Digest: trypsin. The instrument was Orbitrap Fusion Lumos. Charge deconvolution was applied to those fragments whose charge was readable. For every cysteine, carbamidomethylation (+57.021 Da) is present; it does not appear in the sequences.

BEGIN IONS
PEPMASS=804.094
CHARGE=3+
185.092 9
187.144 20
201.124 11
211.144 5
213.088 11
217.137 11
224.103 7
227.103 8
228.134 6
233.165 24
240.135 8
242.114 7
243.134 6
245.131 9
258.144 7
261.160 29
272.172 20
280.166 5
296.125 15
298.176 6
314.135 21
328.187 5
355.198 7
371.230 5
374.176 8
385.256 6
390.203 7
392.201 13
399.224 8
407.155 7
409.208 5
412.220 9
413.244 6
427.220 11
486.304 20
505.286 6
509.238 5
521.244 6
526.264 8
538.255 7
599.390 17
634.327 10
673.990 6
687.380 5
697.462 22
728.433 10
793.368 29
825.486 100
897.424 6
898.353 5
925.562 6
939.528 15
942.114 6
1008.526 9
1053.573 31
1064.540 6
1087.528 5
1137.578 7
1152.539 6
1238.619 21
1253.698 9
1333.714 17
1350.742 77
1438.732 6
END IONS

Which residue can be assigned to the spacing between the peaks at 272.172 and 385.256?
Here the gap is 113.084, a match for leucine or isoleucine (L/I) with its residue mass of 113.084.

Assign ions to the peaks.
272.172: y_2; 385.256: y_3; 486.304: y_4; 599.390: y_5; 728.433: y_6; 825.486: y_7; 413.244: y_7++; 939.528: y_8; 1053.573: y_9; 1253.698: y_11; 1350.742: y_12; 261.160: b_2; 392.201: b_3; 505.286: b_4; 634.327: b_5; 1333.714: y_12-NH3; 233.165: a_2; 185.092: PS internal; 201.124: SI internal; 211.144: IP internal; 213.088: PD internal; 217.137: IM-CO internal; 227.103: EP internal; 228.134: IN internal; 243.134: LE internal; 245.131: IM internal; 280.166: IPS-H2O internal; 296.125: PDT-H2O internal; 298.176: IPS internal; 314.135: PDT internal; 374.176: MLE internal; 399.224: TIPS internal; 412.220: PSIN internal; 427.220: PDTI internal; 526.264: PSINN internal

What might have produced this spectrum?
FIMLEPDTIPSINNPEITIPR (high)

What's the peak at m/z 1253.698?
The ion y_11 accounts for m/z 1253.698: the last 11 residues (SINNPEITIPR), charge 1+.